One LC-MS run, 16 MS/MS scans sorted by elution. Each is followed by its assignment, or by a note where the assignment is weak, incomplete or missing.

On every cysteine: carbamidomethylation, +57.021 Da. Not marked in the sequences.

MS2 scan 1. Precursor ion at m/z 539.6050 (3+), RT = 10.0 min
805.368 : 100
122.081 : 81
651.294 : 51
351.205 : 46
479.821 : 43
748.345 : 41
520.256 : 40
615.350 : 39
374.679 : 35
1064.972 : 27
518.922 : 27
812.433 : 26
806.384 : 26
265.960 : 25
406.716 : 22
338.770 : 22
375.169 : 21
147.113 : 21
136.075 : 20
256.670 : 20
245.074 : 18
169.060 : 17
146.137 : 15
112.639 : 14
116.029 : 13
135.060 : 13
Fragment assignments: {"y(7)": 805.368, "y(5)": 651.294, "y(6)": 748.345, "y(4)": 520.256, "y(6)++": 374.679, "b(8)": 812.433, "b(8)++": 406.716, "y(1)": 147.113}
Matches:
* RKSPASGQGPMCNVK (prob. 0.90)
PTMs: only the fixed ones | Molecular formula: C65H113N23O21S2 | Monoisotopic mass: 1615.7923 Da | Error: +0.6 ppm | Matched intensity: 41% | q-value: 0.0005

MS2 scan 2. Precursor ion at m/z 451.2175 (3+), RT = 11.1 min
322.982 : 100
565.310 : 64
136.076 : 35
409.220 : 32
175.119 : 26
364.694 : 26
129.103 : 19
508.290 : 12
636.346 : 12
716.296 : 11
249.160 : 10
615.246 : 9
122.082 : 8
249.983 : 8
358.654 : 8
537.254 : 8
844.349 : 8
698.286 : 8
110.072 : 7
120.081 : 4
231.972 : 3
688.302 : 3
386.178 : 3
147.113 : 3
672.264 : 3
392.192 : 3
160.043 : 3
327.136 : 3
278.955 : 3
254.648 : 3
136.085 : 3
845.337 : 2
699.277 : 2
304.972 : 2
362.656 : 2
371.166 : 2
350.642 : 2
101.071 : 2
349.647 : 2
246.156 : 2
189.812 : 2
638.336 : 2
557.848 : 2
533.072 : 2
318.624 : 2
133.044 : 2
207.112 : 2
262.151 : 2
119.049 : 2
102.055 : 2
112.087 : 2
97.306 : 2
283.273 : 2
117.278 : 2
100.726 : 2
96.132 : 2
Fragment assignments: {"y(5)": 565.310, "imm. Y": 136.076, "y(3)": 409.220, "y(1)": 175.119, "y(4)": 508.290, "y(6)": 636.346, "b(6)": 716.296, "b(5)": 615.246, "b(6)++": 358.654, "b(8)": 844.349, "b(6)-H2O": 698.286, "a(6)": 688.302, "b(3)": 386.178, "y(3)-NH3": 392.192, "y(4)++": 254.648, "b(6)-H2O++": 349.647, "y(2)": 246.156, "imm. R-NH3": 112.087}
Matches:
* DNRDNTAGVYAR (prob. 0.99)
PTMs: none | Molecular formula: C54H86N20O21 | Monoisotopic mass: 1350.6276 Da | Error: +2.2 ppm | Matched intensity: 49% | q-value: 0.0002

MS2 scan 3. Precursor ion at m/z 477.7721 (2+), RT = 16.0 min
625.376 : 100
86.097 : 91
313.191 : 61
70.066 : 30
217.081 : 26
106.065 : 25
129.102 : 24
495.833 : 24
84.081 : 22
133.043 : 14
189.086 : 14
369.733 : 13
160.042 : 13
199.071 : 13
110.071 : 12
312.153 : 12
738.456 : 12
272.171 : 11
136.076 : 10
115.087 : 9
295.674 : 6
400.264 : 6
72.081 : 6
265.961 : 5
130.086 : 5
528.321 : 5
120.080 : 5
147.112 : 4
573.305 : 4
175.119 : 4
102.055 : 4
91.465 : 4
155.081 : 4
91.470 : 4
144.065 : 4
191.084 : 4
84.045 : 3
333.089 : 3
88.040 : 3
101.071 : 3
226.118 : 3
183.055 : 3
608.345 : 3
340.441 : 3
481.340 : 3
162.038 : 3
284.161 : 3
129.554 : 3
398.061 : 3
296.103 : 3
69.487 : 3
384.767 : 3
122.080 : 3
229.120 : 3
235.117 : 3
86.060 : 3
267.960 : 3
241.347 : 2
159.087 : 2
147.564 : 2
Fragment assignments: {"y(5)": 625.376, "imm. L/I": 86.097, "y(5)++": 313.191, "b(2)": 217.081, "a(2)": 189.086, "y(6)++": 369.733, "b(2)-H2O": 199.071, "imm. H": 110.071, "b(3)-H2O": 312.153, "y(6)": 738.456, "y(1)": 175.119, "imm. E": 102.055, "imm. E-H2O": 84.045, "y(5)-NH3": 608.345}
Matches:
* SELLSHLR (prob. 0.60)
* something unlisted (prob. 0.40)

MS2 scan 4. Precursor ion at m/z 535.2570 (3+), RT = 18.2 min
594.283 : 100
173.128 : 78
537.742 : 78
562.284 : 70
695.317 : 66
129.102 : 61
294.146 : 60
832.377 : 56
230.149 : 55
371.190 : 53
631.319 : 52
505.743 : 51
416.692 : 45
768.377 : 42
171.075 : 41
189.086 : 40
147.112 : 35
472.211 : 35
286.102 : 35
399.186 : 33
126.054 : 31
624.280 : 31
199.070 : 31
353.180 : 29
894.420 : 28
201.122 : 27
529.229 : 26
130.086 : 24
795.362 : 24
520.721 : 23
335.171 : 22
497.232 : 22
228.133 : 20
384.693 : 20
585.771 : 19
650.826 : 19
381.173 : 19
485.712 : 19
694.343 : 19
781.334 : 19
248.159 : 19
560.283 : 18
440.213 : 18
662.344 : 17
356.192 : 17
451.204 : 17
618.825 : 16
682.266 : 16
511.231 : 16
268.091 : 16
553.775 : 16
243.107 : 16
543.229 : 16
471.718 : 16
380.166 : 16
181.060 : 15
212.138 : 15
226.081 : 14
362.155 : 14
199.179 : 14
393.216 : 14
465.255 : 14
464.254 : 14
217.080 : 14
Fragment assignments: {"y(10)++": 594.283, "int. SL-CO": 173.128, "y(9)++": 537.742, "y(10)-CH4SO++": 562.284, "y(6)": 695.317, "y(1)-H2O": 129.102, "y(2)": 294.146, "y(7)": 832.377, "y(2)-CH4SO": 230.149, "y(6)-CH4SO": 631.319, "y(9)-CH4SO++": 505.743, "y(7)++": 416.692, "y(7)-CH4SO": 768.377, "a(2)": 189.086, "y(1)": 147.112, "y(8)-NH3++": 472.211, "b(3)-H2O": 286.102, "b(4)-H2O": 399.186, "y(5)": 624.280, "b(2)-H2O": 199.070, "int. SL": 201.122, "y(9)-NH3++": 529.229, "y(1)-NH3": 130.086, "int. LN": 228.133, "y(7)-CH4SO++": 384.693, "y(10)-NH3++": 585.771, "y(11)++": 650.826, "y(12)++": 694.343, "y(5)-CH4SO": 560.283, "y(12)-CH4SO++": 662.344, "int. LNQ": 356.192, "int. NQHA": 451.204, "y(11)-CH4SO++": 618.825, "int. NQ": 243.107, "int. NQH": 380.166, "y(3)": 393.216, "y(4)": 464.254, "b(2)": 217.080}
Matches:
* ESSLLNQHACAVM(+15.99)K (prob. 0.99)
PTMs: oxidation on M13 | Molecular formula: C65H110N20O23S2 | Monoisotopic mass: 1602.7494 Da | Error: -0.2 ppm | Matched intensity: 72% | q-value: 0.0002

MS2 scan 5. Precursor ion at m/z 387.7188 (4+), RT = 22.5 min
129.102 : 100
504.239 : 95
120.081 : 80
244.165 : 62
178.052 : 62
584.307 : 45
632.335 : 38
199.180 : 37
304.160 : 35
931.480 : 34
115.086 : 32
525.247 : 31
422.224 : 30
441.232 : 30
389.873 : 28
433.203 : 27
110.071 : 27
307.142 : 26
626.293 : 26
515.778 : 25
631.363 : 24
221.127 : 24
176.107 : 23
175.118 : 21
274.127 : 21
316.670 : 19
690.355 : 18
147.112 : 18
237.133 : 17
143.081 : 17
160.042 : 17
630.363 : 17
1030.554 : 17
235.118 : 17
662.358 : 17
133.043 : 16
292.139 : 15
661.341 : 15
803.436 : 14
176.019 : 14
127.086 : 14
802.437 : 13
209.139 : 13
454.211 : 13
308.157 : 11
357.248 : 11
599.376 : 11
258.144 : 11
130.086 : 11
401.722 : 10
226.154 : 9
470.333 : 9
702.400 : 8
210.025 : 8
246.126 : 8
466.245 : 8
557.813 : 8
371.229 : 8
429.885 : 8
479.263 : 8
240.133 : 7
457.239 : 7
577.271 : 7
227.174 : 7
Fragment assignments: {"y(4)": 504.239, "y(10)++": 584.307, "y(5)": 632.335, "a(2)": 199.180, "y(2)": 304.160, "y(8)": 931.480, "y(11)+++": 422.224, "y(12)+++": 441.232, "y(10)+++": 389.873, "y(3)": 433.203, "imm. H": 110.071, "y(9)++": 515.778, "y(1)": 175.118, "y(5)++": 316.670, "int. HV": 237.133, "y(9)": 1030.554, "int. PH": 235.118, "int. GPH": 292.139, "y(12)++": 661.341, "b(8)": 803.436, "y(7)": 802.437, "int. HV-CO": 209.139, "y(5)-NH3++": 308.157, "y(7)++": 401.722, "y(8)++": 466.245, "y(8)-H2O++": 457.239, "b(2)": 227.174}
Matches:
* LLGPHVEGLKAEER (prob. 0.99)
PTMs: none | Molecular formula: C68H114N20O21 | Monoisotopic mass: 1546.8467 Da | Error: -0.4 ppm | Matched intensity: 45% | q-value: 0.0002

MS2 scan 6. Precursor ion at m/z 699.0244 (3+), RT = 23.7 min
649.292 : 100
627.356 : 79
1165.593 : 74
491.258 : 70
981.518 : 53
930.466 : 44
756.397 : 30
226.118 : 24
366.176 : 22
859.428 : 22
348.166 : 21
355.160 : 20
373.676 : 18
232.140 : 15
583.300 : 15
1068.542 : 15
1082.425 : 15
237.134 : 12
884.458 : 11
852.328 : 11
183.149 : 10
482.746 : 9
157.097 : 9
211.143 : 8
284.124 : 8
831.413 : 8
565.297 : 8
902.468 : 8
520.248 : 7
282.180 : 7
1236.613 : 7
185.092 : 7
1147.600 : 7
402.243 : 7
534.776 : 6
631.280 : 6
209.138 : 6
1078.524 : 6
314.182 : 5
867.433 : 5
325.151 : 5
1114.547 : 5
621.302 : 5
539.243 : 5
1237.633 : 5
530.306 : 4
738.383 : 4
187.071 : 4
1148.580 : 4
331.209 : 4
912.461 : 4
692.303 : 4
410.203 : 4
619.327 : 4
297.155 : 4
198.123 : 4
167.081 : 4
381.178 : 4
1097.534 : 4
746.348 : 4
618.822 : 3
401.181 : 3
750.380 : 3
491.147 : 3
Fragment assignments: {"b(6)": 649.292, "y(6)": 627.356, "y(11)": 1165.593, "y(9)++": 491.258, "y(9)": 981.518, "b(9)": 930.466, "y(7)": 756.397, "int. PQ": 226.118, "b(3)": 366.176, "b(8)": 859.428, "b(3)-H2O": 348.166, "int. PQE": 355.160, "b(7)++": 373.676, "y(2)": 232.140, "y(11)++": 583.300, "y(10)": 1068.542, "b(2)": 237.134, "y(8)": 884.458, "int. PL-CO": 183.149, "y(9)-NH3++": 482.746, "int. VG": 157.097, "int. PL": 211.143, "int. EPG": 284.124, "int. PGEPLA": 565.297, "a(9)": 902.468, "b(5)": 520.248, "int. PLA": 282.180, "int. PS": 185.092, "y(4)": 402.243, "y(10)++": 534.776, "b(6)-H2O": 631.280, "a(2)": 209.138, "y(6)++": 314.182, "y(8)-NH3": 867.433, "b(6)++": 325.151, "b(11)": 1114.547, "int. PSPQE": 539.243, "y(5)": 530.306, "y(7)-H2O": 738.383, "int. GE": 187.071, "y(3)": 331.209, "b(9)-H2O": 912.461, "int. PSPQ": 410.203, "y(12)++ isotope": 619.327, "int. PQA": 297.155, "int. PQ-CO": 198.123, "int. PS-H2O": 167.081, "int. PGEP": 381.178, "b(7)": 746.348, "y(12)++": 618.822}
Matches:
* HVEPGEPLAPSPQEPQAVGR (prob. 0.99)
PTMs: none | Molecular formula: C91H143N27O30 | Monoisotopic mass: 2094.0494 Da | Error: +0.9 ppm | Matched intensity: 91% | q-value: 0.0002

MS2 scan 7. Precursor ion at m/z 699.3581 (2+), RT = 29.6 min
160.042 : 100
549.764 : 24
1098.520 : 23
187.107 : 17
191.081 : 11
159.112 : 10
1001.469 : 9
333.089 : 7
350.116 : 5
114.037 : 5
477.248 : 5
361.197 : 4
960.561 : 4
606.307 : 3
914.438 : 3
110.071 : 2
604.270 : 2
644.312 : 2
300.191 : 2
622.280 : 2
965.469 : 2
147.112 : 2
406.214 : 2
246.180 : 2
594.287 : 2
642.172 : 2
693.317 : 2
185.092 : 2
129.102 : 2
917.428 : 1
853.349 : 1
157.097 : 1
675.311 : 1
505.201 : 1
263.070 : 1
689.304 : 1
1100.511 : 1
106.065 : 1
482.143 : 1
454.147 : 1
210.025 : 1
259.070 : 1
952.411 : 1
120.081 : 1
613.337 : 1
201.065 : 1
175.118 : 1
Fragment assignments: {"y(9)++": 549.764, "y(9)": 1098.520, "b(2)": 187.107, "a(2)": 159.112, "y(10)++": 606.307, "b(3)": 300.191, "y(1)": 147.112, "y(3)": 406.214, "y(1)-H2O": 129.102, "imm. F": 120.081}
Matches:
* SVLYLPGDFVCK (prob. 0.85)
* something unlisted (prob. 0.15)
PTMs: only the fixed ones | Molecular formula: C65H100N14O18S | Monoisotopic mass: 1396.7061 Da | Error: -3.2 ppm | Matched intensity: 31% | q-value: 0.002

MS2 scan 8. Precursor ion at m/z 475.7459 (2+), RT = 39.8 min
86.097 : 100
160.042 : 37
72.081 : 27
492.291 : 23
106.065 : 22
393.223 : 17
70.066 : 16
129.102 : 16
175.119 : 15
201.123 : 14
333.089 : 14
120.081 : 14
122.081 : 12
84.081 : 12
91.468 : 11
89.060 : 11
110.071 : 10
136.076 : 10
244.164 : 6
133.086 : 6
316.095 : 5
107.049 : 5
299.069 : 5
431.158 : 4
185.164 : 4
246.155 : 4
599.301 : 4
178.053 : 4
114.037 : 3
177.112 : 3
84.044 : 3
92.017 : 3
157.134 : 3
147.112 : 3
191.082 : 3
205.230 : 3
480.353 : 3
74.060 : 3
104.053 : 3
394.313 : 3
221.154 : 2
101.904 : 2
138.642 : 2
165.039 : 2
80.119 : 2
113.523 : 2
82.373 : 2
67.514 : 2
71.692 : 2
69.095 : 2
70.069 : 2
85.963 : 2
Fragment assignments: none
Matches: no reliable match

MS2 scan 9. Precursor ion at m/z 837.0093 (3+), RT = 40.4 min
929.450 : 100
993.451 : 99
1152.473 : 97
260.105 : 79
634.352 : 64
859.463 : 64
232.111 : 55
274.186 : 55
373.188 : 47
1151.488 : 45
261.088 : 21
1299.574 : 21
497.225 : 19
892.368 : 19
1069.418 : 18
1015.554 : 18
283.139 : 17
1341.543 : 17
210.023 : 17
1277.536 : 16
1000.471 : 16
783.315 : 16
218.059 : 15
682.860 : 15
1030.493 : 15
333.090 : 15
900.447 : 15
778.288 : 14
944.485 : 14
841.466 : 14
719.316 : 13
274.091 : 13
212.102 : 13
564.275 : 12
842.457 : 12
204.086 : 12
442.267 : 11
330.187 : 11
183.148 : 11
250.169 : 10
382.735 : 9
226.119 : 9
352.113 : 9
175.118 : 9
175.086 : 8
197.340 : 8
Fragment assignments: {"y(8)-CH4SO": 929.450, "y(8)": 993.451, "y(2)": 274.186, "y(8)++": 497.225, "b(9)": 1069.418, "y(11)": 1341.543, "y(6)": 783.315, "y(6)-CH4SO": 719.316, "y(1)": 175.118}
Matches:
* YQCTCLDGAVGCMPLCSM(+15.99)DVR (prob. 0.90)
PTMs: oxidation on M18 | Molecular formula: C99H161N29O35S6 | Monoisotopic mass: 2508.0034 Da | Error: +1.1 ppm | Matched intensity: 29% | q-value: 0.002

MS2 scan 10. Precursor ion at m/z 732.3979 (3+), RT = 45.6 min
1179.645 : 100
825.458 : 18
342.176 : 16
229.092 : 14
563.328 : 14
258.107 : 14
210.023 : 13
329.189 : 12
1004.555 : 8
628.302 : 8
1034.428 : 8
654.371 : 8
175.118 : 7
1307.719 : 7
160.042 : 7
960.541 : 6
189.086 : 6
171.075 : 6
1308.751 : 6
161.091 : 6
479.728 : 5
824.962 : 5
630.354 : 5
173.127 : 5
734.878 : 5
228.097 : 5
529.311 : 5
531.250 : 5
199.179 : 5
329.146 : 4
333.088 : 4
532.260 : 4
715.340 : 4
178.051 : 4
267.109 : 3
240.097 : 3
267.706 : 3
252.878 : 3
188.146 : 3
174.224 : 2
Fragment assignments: {"y(10)": 1179.645, "y(6)": 825.458, "int. INN": 342.176, "int. NN": 229.092, "y(4)": 563.328, "b(3)-H2O": 258.107, "y(11)++": 654.371, "y(1)": 175.118, "y(17)++": 960.541, "b(2)": 189.086, "b(2)-H2O": 171.075, "a(2)": 161.091, "y(14)++": 824.962, "b(4)-H2O": 329.146}
Matches:
* STSASINNLKPGTVYVFQIR (prob. 0.90)
PTMs: none | Molecular formula: C98H159N27O30 | Monoisotopic mass: 2194.1746 Da | Error: -1.2 ppm | Matched intensity: 61% | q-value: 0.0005

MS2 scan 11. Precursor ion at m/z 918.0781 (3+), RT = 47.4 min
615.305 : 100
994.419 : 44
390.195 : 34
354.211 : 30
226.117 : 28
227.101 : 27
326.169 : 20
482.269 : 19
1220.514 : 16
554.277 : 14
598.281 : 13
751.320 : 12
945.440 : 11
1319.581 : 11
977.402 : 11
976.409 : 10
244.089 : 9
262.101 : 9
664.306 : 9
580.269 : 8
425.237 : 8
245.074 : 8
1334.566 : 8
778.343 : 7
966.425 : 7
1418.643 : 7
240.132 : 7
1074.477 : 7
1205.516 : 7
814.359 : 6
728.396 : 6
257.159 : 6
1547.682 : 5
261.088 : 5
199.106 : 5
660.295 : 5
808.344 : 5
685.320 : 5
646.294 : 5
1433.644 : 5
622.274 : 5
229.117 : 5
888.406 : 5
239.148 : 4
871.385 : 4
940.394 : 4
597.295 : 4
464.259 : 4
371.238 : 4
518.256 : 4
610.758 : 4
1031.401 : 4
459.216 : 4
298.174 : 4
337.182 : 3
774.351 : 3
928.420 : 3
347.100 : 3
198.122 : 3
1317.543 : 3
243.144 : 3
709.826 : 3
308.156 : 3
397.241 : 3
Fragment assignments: {"y(5)": 615.305, "b(8)": 994.419, "y(3)": 390.195, "int. PQK": 354.211, "int. PQ": 226.117, "int. PE": 227.101, "int. PEV": 326.169, "int. PQKQ": 482.269, "b(10)": 1220.514, "int. PEVVE": 554.277, "y(5)-NH3": 598.281, "b(6)": 751.320, "y(8)": 945.440, "b(11)": 1319.581, "b(8)-NH3": 977.402, "b(8)-H2O": 976.409, "y(2)-H2O": 244.089, "y(2)": 262.101, "int. PEVV": 425.237, "y(2)-NH3": 245.074, "y(11)": 1334.566, "a(8)": 966.425, "b(12)": 1418.643, "y(9)": 1074.477, "y(10)": 1205.516, "y(6)": 728.396, "int. QK": 257.159, "b(13)": 1547.682, "int. EM": 261.088, "int. PE-CO": 199.106, "b(11)++": 660.295, "b(7)": 808.344, "int. PEVVEM": 685.320, "y(12)": 1433.644, "b(5)": 622.274, "int. EV": 229.117, "y(7)": 888.406, "y(7)-NH3": 871.385, "y(5)-H2O": 597.295, "y(4)": 518.256, "b(10)++": 610.758, "b(4)": 459.216, "b(13)++": 774.351, "y(8)-NH3": 928.420, "int. EGC": 347.100, "int. PQ-CO": 198.122, "y(11)-NH3": 1317.543, "int. NK": 243.144, "b(12)++": 709.826, "y(5)++": 308.156}
Matches:
* DTNKYEGWPEVVEMEGCIPQKQD (prob. 0.99)
PTMs: only the fixed ones | Molecular formula: C118H178N30O42S2 | Monoisotopic mass: 2751.2156 Da | Error: -1.1 ppm | Matched intensity: 89% | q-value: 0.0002

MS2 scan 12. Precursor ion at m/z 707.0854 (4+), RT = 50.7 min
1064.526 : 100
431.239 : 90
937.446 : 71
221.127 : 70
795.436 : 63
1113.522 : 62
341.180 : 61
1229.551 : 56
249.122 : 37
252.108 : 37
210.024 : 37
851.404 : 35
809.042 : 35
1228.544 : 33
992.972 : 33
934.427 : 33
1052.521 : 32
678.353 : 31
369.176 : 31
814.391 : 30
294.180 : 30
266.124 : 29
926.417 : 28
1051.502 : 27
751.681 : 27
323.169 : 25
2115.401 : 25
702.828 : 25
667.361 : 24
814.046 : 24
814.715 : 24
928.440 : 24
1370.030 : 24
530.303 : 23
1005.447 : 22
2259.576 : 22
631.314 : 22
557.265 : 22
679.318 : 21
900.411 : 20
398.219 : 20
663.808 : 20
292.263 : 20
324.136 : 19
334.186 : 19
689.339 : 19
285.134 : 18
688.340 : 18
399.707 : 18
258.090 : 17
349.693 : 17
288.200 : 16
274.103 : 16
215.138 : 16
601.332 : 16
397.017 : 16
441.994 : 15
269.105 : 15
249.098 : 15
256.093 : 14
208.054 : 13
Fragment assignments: {"y(3)": 431.239, "y(14)++": 937.446, "y(8)": 1113.522, "y(19)+++": 851.404, "y(9)": 1228.544, "y(15)-NH3++": 992.972, "b(8)-H2O": 934.427, "b(4)-H2O": 369.176, "y(2)": 294.180, "y(17)+++": 751.681, "parent-NH3++++": 702.828, "y(5)": 667.361, "y(14)-H2O++": 928.440, "y(4)": 530.303, "b(16)-H2O++": 1005.447, "y(8)++": 557.265, "y(5)++": 334.186, "y(6)++": 399.707, "b(3)": 274.103, "b(3)-H2O": 256.093}
Matches:
* EGSIWNHQPCFLKDWEMHVHFK (prob. 0.90)
PTMs: only the fixed ones | Molecular formula: C130H181N35O33S2 | Monoisotopic mass: 2824.3002 Da | Error: +4.3 ppm | Matched intensity: 36% | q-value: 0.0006

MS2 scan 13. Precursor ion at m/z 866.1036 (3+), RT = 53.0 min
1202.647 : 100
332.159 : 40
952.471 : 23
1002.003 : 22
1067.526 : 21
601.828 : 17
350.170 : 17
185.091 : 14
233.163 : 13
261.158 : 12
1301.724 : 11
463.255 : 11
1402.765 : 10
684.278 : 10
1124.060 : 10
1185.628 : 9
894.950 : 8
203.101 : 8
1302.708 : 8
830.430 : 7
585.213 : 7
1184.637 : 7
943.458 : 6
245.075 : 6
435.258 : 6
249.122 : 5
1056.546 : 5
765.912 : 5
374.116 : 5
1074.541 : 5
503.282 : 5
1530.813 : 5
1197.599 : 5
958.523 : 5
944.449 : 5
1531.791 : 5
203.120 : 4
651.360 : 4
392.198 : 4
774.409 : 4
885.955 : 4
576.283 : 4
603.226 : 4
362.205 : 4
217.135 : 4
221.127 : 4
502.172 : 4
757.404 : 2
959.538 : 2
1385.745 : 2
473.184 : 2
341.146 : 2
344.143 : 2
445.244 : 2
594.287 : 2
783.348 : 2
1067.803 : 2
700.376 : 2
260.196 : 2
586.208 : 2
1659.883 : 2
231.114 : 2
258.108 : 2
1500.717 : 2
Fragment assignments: {"y(10)": 1202.647, "b(3)-H2O": 332.159, "y(16)++": 952.471, "y(17)++": 1002.003, "y(18)++": 1067.526, "y(10)++": 601.828, "b(3)": 350.170, "b(2)-H2O": 185.091, "int. FL-CO": 233.163, "int. FL": 261.158, "y(11)": 1301.724, "b(4)": 463.255, "y(12)": 1402.765, "y(19)++": 1124.060, "y(10)-NH3": 1185.628, "y(15)++": 894.950, "b(2)": 203.101, "y(14)++": 830.430, "y(10)-H2O": 1184.637, "y(16)-H2O++": 943.458, "int. DE": 245.075, "a(4)": 435.258, "int. TF": 249.122, "y(13)++": 765.912, "int. DEE": 374.116, "y(4)": 503.282, "y(13)": 1530.813, "y(20)++": 1197.599, "y(8)": 958.523, "int. MV-CO": 203.120, "y(11)++": 651.360, "int. FLM": 392.198, "y(6)": 774.409, "y(15)-H2O++": 885.955, "b(5)-H2O": 576.283, "int. TFL": 362.205, "int. TF-CO": 221.127, "int. DEEQ": 502.172, "y(13)-NH3++": 757.404, "y(12)-NH3": 1385.745, "int. VDEE": 473.184, "int. VDE": 344.143, "b(4)-H2O": 445.244, "b(5)": 594.287, "int. PFALRD": 700.376, "y(2)": 260.196, "y(14)": 1659.883, "int. MV": 231.114, "int. EQ": 258.108}
Matches:
* TTFLMVDEEQTVPFALRDENLK (prob. 0.99)
PTMs: none | Molecular formula: C115H182N28O38S | Monoisotopic mass: 2595.2891 Da | Error: -0.0 ppm | Matched intensity: 88% | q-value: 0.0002

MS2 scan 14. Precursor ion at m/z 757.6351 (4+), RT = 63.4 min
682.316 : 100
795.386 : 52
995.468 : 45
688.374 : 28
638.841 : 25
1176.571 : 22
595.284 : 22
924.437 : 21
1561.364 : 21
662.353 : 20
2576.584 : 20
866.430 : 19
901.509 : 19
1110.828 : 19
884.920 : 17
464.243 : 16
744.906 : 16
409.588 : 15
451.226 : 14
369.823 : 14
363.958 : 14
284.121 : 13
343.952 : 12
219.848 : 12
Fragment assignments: {"y(6)": 682.316, "y(7)": 795.386, "y(9)": 995.468, "b(12)++": 688.374, "b(11)++": 638.841, "y(5)": 595.284, "y(8)": 924.437, "y(4)": 464.243, "b(13)++": 744.906}
Matches:
* KIMDRMTVSTLVLGEGATEAEISMTSTR (prob. 0.90)
PTMs: none | Molecular formula: C125H219N35O45S3 | Monoisotopic mass: 3026.5086 Da | Error: +0.9 ppm | Matched intensity: 56% | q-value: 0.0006

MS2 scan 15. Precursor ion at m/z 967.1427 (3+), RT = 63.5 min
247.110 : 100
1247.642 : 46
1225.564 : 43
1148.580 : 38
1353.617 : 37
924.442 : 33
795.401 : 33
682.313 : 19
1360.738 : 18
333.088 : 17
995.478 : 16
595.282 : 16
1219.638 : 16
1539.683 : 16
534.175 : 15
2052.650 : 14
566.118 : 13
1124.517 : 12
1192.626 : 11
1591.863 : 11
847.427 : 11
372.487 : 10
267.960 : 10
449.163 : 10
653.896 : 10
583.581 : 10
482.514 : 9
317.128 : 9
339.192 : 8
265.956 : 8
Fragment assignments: {"b(11)": 1247.642, "y(11)": 1225.564, "b(10)": 1148.580, "y(13)": 1353.617, "y(8)": 924.442, "y(7)": 795.401, "y(6)": 682.313, "b(12)": 1360.738, "y(9)": 995.478, "y(5)": 595.282, "y(15)": 1539.683, "y(10)": 1124.517, "b(7)": 847.427}
Matches:
* IMDRMTVSTLVLGEGATEAEISMTSTR (prob. 0.90)
PTMs: none | Molecular formula: C119H207N33O44S3 | Monoisotopic mass: 2898.4137 Da | Error: -2.6 ppm | Matched intensity: 55% | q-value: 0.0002

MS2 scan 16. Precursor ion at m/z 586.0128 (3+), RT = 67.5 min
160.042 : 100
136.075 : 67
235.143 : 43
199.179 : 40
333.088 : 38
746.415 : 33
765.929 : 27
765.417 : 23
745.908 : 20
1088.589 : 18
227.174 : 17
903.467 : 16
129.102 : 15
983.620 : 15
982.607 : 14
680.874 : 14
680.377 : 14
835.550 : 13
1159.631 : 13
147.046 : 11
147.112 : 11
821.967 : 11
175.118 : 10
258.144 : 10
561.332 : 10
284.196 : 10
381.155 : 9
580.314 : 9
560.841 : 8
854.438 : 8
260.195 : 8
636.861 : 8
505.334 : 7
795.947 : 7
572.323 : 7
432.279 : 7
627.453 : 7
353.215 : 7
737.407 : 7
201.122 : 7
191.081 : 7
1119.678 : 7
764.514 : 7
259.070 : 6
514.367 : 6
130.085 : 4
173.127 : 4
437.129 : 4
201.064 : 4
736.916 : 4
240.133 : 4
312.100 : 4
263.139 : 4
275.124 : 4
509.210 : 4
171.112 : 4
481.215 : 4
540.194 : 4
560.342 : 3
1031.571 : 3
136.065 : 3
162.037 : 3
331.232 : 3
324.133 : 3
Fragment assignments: {"a(2)": 199.179, "y(15)++": 765.417, "y(10)": 1088.589, "b(2)": 227.174, "y(8)": 903.467, "y(1)-H2O": 129.102, "y(13)++ isotope": 680.874, "y(13)++": 680.377, "y(11)": 1159.631, "y(1)": 147.112, "y(16)++": 821.967, "int. GLS": 258.144, "b(3)": 284.196, "y(11)++": 580.314, "y(2)": 260.195, "y(12)++": 636.861, "y(4)": 432.279, "y(1)-NH3": 130.085, "y(14)++": 736.916, "int. GLS-H2O": 240.133, "y(9)": 1031.571, "y(3)": 331.232}
Matches:
* LLGLSLAGKDQVETALK (prob. 0.99)
PTMs: none | Molecular formula: C78H138N20O25 | Monoisotopic mass: 1755.0142 Da | Error: +1.3 ppm | Matched intensity: 32% | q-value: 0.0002

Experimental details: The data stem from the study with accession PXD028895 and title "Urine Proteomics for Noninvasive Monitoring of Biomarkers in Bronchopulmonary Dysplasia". Taxonomy: Homo sapiens. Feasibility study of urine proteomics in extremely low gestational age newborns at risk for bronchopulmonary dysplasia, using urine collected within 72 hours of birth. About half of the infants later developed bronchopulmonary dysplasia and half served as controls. Conditions of this sample: material: urine; time: within 72 hours of birth; extract: MStern Blotting tryptic digest. Digested with trypsin. Instrument and fragmentation method: Q Exactive, HCD.